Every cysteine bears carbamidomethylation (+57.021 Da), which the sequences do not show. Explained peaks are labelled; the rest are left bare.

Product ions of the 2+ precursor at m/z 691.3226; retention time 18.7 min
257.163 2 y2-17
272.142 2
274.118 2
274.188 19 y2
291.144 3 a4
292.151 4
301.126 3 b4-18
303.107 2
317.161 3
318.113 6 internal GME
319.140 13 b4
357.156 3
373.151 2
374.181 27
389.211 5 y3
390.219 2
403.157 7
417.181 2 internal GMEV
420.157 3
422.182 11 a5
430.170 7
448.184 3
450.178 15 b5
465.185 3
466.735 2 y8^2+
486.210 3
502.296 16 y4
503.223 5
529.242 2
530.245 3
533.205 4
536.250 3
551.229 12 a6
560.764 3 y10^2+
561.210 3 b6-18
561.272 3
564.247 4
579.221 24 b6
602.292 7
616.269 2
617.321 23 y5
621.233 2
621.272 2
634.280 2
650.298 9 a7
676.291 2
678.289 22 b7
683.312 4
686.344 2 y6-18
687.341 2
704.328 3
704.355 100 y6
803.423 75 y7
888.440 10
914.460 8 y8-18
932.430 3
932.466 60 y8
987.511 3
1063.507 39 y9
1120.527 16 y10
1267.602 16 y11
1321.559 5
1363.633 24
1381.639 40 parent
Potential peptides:
  GGFGMEVSDLDVR (very high, 99%)
PTMs: none
Elemental formula: C58H92N16O21S
Monoisotopic mass: 1380.6344 Da
Backbone bonds with an ion: 10 of 12
Neutral mass: 1380.631 Da

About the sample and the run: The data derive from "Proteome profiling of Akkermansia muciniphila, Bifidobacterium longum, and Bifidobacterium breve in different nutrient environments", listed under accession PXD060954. The sample was taken from Akkermansia muciniphila ATCC BAA-835. Conditions of this sample: strain: ATCC BAA-835; treatment: monoculture; medium: BHI base medium; material: cell pellet; time: 24 h. The enzyme used for digestion was trypsin. The experiment used timsTOF Pro as its mass spectrometer.